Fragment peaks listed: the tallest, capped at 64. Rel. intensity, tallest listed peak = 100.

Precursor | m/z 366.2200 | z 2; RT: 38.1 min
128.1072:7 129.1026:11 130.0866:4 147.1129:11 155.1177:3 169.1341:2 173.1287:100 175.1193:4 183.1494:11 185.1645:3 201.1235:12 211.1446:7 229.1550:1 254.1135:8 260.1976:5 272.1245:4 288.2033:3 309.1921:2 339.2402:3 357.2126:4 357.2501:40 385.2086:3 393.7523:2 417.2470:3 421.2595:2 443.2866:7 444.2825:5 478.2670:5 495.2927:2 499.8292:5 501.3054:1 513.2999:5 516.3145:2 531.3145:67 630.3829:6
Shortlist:
1. TVSSPLK [very strong]
Modified residues: none | Calculated mass: 730.4225 Da | Intensity explained: 85% | Backbone bonds with an ion: 6 of 6 | Protein's organism: Homo sapiens | Residues the ladder does not order: none
Annotated peaks: {"129.10": "y1-H2O+", "130.09": "y1-NH3+", "147.11": "y1+", "173.13": "a2+", "183.15": "PL-CO internal", "201.12": "b2+", "211.14": "PL internal", "254.11": "SSP-H2O internal", "260.20": "y2+", "272.12": "SSP internal", "339.24": "y3-H2O+", "357.21": "p-H2O++", "357.25": "y3+", "385.21": "SSPL internal", "444.28": "y4+", "513.30": "y5-H2O+", "531.31": "y5+", "630.38": "y6+"}

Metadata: organism=Homo sapiens. Tandem mass spectra were obtained by HCD.